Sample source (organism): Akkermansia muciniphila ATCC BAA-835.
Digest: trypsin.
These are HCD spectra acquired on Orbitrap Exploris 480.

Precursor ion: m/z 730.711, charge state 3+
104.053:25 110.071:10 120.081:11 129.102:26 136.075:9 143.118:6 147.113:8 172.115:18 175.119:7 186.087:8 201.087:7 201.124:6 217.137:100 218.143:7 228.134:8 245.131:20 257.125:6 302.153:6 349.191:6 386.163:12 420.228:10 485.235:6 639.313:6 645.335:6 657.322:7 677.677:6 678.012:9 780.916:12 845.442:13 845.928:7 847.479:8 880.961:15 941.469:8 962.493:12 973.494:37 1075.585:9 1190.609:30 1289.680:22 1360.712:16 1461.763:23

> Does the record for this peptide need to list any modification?
The answer is no.

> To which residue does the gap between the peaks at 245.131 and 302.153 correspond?
That is a gap of 57.022, so it matches glycine (G) (residue mass 57.021).

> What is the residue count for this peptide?
Peptide length = 22 residues.

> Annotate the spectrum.
m/z 147.113: y1
m/z 349.191: y3
m/z 420.228: y4
m/z 847.479: y8
m/z 962.493: y9
m/z 1075.585: y10
m/z 1190.609: y11
m/z 1289.680: y12
m/z 645.335: y12++
m/z 1360.712: y13
m/z 1461.763: y14
m/z 780.916: y15++
m/z 845.442: y16++
m/z 880.961: y17++
m/z 973.494: y20++
m/z 245.131: b2
m/z 302.153: b3
m/z 129.102: y1-H2O
m/z 201.124: y2-NH3
m/z 217.137: a2
m/z 186.087: GGA internal
m/z 201.087: AE internal
m/z 228.134: LGG internal
m/z 257.125: GGAA internal
m/z 104.053: imm. M
m/z 218.143: a2 isotope

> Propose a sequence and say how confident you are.
MLGGAAEVTAVDLDEKAVAMAK [firm]

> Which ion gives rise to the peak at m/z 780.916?
The peak at m/z 780.916 is the ion y15++, which here means the last 15 residues (VTAVDLDEKAVAMAK), charge 2+.

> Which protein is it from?
PUA domain containing protein (Amuc_1818, B2UN25), residues 279 to 300.